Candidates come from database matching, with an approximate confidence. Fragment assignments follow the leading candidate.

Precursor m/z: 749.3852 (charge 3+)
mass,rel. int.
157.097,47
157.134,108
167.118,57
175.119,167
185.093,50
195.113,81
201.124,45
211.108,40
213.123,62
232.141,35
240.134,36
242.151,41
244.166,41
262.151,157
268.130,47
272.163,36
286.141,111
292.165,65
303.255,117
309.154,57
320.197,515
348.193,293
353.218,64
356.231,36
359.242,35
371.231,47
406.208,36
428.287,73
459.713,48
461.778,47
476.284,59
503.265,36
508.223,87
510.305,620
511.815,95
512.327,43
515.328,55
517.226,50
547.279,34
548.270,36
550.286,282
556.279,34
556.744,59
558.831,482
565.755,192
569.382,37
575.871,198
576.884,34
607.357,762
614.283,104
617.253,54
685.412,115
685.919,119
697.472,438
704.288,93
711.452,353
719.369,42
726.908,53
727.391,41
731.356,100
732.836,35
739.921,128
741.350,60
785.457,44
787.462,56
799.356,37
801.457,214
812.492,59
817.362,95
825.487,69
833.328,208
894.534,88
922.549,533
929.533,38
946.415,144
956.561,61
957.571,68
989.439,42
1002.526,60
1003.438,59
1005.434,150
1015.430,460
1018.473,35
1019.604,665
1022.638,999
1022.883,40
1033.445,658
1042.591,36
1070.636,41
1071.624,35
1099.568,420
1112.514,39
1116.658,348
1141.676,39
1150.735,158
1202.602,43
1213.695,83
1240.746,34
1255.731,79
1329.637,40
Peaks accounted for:
y1	175.119
y2	232.141
y4	515.328
y6	711.452
y6^2	356.231
y8	922.549
y8^2	461.778
y9	1019.604
y9^2	510.305
y10	1116.658
y10^2	558.831
y11^2	607.357
b6	704.288
b7	833.328
b8	946.415
b9	1033.445
b9^2	517.226
b10^2	565.755
b11^2	614.283
b9-H2O	1015.430
b9-H2O^2	508.223
b10-H2O^2	556.744
internal-SP-CO	157.097
internal-PP-CO	167.118
internal-SP	185.093
internal-PP	195.113
internal-IS	201.124
internal-K(+56.03)G	242.151
internal-PPP	292.165
internal-PPN	309.154
internal-PPPN	406.208
internal-PPPPN	503.265
Call: TDSREDEISPPPPNPVVK(+56.03)GR, 90%
Modified residues: propionylation on K18; Molecular formula: C96H156N28O34; Calculated mass: 2245.1339 Da; Share of listed intensity explained: 48%; Bonds covered: 11 of 19; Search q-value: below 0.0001; From protein: cAMP-dependent protein kinase type I-alpha regulatory subunit (PRKAR1A, P10644); Position in protein: 75-94; Organism: Homo sapiens; Precursor neutral mass: 2245.134 Da; Order taken from the database: T1-D6, P13-N14, P15-V16, V17-K18

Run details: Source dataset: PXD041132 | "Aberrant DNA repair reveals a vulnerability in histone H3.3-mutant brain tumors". The sample originates from Homo sapiens. Sample details: strain: U2OS; material: cells (histone gel bands from total extract). The digest was prepared with trypsin. The instrument was Q Exactive HF, and the fragmentation method was HCD.